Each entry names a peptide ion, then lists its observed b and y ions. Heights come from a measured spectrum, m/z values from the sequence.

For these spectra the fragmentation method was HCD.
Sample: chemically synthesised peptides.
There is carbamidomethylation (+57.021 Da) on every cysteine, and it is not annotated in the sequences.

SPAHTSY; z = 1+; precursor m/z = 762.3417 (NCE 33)
185.092	21 = b2
393.188	98 = b4
494.236	59 = b5
507.220	100 = y4
581.268	17 = b6

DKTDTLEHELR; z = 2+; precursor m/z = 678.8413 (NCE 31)
175.119	18 = y1
244.129	21 = b2
288.203	22 = y2
345.177	11 = b3
417.246	9 = y3
449.243	4 = y7^2+
460.204	7 = b4
506.757	4 = y8^2+
554.305	21 = y4
557.280	21 = y9^2+
561.251	3 = b5
621.328	100 = y10^2+
674.336	4 = b6
683.347	22 = y5
796.431	17 = y6
803.378	3 = b7
897.479	27 = y7
940.437	3 = b8
1012.506	29 = y8
1069.480	5 = b9
1113.553	47 = y9

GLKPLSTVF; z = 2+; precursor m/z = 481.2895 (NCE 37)
166.086	100 = y1
171.113	4 = b2
265.155	8 = y2
299.208	4 = b3
396.261	3 = b4
509.345	9 = b5
596.377	5 = b6
697.424	25 = b7
791.466	3 = y7
796.493	4 = b8

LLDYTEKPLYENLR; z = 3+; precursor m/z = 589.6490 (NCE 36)
175.119	7 = y1
227.175	11 = b2
288.203	2 = y2
342.202	6 = b3
402.246	7 = y3
452.748	5 = y7^2+
516.795	7 = y8^2+
531.289	6 = y4
631.841	2 = y10^2+
694.352	12 = y5
713.372	4 = y11^2+
770.886	5 = y12^2+
807.436	7 = y6
827.428	2 = y13^2+
904.489	100 = y7
1032.584	10 = y8
1161.626	5 = y9
1262.674	3 = y10

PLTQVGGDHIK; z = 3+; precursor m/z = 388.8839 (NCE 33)
147.113	16 = y1
199.132	3 = y3^2+
211.144	50 = b2
256.645	2 = y4^2+
260.197	13 = y2
285.156	8 = y5^2+
312.192	33 = b3
313.666	17 = y6^2+
363.201	1 = y7^2+
397.256	28 = y3
440.250	58 = b4
453.227	8 = b9^2+
477.754	1 = y9^2+
512.283	6 = y4
539.319	2 = b5
569.304	24 = y5
626.326	100 = y6
725.394	19 = y7
768.389	1 = b8
853.453	2 = y8